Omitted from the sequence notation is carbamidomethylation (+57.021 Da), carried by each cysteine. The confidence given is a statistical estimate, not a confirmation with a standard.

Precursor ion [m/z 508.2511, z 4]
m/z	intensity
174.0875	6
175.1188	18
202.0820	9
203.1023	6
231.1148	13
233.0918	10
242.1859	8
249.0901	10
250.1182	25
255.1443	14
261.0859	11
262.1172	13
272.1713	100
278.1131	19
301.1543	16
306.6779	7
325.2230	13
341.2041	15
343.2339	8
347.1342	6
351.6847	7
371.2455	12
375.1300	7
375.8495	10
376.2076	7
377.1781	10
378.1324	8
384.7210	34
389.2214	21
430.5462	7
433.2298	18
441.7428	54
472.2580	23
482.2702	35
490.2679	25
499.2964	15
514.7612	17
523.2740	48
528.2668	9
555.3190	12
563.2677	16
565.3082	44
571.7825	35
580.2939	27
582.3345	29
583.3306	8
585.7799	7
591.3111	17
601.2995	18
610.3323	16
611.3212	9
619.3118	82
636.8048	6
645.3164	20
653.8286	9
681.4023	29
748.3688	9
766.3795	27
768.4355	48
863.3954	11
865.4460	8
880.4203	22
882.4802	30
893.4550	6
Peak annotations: -
ID: unidentified

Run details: Experimental condition: method: data-dependent acquisition. Cleaved with trypsin. Peptides were fragmented with HCD.